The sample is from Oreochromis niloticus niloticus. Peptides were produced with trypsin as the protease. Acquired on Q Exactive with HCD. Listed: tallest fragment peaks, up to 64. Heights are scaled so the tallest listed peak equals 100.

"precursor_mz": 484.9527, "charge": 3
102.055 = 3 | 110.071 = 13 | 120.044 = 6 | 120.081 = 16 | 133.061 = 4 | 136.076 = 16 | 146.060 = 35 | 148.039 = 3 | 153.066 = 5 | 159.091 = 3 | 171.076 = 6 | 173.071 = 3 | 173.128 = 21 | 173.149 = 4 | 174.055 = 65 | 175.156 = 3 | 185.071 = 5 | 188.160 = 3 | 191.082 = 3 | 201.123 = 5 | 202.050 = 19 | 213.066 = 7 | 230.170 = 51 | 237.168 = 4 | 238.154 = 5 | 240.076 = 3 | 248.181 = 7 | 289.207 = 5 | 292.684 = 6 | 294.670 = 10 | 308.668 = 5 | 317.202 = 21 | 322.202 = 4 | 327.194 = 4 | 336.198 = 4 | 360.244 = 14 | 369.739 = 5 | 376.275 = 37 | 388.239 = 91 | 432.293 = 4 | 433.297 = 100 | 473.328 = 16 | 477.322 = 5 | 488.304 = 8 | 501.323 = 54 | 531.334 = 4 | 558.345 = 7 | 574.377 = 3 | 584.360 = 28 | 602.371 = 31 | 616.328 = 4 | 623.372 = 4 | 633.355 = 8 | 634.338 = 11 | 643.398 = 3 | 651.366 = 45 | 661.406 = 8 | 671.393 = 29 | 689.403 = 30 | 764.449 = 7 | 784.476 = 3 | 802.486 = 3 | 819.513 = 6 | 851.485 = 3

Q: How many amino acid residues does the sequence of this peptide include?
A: Residue count: 9.

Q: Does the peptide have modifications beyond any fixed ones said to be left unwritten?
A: Yes. Present: a TMT 6/10/11-plex tag on the N-terminus, oxidation on M7 and a TMT 6/10/11-plex tag on K9.

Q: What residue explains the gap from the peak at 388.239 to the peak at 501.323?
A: With a residue mass of 113.084, leucine or isoleucine (L/I) matches the gap of 113.084.

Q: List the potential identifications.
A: (+229.16)-TGITSIM(+15.99)QK(+229.16), confident, 99%

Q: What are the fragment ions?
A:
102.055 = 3 [?] | 110.071 = 13 [?] | 120.044 = 6 [?] | 120.081 = 16 [?] | 133.061 = 4 [?] | 136.076 = 16 [?] | 146.060 = 35 [?] | 148.039 = 3 [?] | 153.066 = 5 [?] | 159.091 = 3 [?] | 171.076 = 6 [?] | 173.071 = 3 [?] | 173.128 = 21 [internal SI-CO] | 173.149 = 4 [?] | 174.055 = 65 [?] | 175.156 = 3 [?] | 185.071 = 5 [?] | 188.160 = 3 [?] | 191.082 = 3 [?] | 201.123 = 5 [internal SI] | 202.050 = 19 [?] | 213.066 = 7 [?] | 230.170 = 51 [intact tag] | 237.168 = 4 [?] | 238.154 = 5 [?] | 240.076 = 3 [?] | 248.181 = 7 [?] | 289.207 = 5 [?] | 292.684 = 6 [?] | 294.670 = 10 [?] | 308.668 = 5 [?] | 317.202 = 21 [?] | 322.202 = 4 [?] | 327.194 = 4 [?] | 336.198 = 4 [?] | 360.244 = 14 [a2] | 369.739 = 5 [?] | 376.275 = 37 [y1] | 388.239 = 91 [b2] | 432.293 = 4 [?] | 433.297 = 100 [?] | 473.328 = 16 [a3] | 477.322 = 5 [?] | 488.304 = 8 [?] | 501.323 = 54 [b3] | 531.334 = 4 [?] | 558.345 = 7 [?] | 574.377 = 3 [a4] | 584.360 = 28 [b4-H2O] | 602.371 = 31 [b4] | 616.328 = 4 [?] | 623.372 = 4 [?] | 633.355 = 8 [y3-H2O] | 634.338 = 11 [y3-NH3] | 643.398 = 3 [?] | 651.366 = 45 [y3] | 661.406 = 8 [a5] | 671.393 = 29 [b5-H2O] | 689.403 = 30 [b5] | 764.449 = 7 [y4] | 784.476 = 3 [b6-H2O] | 802.486 = 3 [b6] | 819.513 = 6 [?] | 851.485 = 3 [y5]

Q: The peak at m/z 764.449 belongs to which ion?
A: m/z 764.449 is y4: the last 4 residues (IMQK), charge 1+.

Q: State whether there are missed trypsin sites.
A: Missed sites: 0.